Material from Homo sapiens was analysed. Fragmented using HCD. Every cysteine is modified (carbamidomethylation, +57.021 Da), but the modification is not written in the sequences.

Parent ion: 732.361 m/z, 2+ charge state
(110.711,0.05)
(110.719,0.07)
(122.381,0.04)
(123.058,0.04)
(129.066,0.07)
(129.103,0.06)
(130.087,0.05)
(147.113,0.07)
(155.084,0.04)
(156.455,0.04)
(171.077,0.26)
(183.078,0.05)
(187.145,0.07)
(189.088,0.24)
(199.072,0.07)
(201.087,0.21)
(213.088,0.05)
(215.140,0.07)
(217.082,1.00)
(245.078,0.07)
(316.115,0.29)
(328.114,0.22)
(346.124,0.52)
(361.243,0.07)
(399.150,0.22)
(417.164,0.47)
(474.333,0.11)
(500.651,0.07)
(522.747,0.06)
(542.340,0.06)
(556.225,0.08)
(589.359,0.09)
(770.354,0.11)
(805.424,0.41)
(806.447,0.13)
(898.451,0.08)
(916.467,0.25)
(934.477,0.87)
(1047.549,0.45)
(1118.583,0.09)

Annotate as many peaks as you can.
217.082 [b2], 934.477 [y8], 346.124 [b3], 417.164 [b4], 1047.549 [y9], 805.424 [y7], 316.115 [int. DEA], 916.467 [y8-H2O], 189.088 [a2], 399.150 [b4-H2O], 328.114 [b3-H2O], 201.087 [int. EA], 474.333 [y4], 589.359 [y5], 1118.583 [y10], 147.113 [y1], 199.072 [b2-H2O], 245.078 [int. DE], 361.243 [y3], 215.140 [int. LT], 187.145 [int. LT-CO], 129.103 [y1-H2O], 183.078 [int. EA-H2O], 130.087 [y1-NH3]

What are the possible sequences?
TDEAIETDDLTIK
Assignment confidence: confident

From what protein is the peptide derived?
Proteasome subunit alpha type-7 (PSMA7, O14818), residues 177 to 189.

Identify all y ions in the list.
y1, y3, y4, y5, y7, y8, y9 and y10.

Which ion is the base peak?
The peak at m/z 217.082 belongs to b2, i.e. the first 2 residues (TD), charge 1+.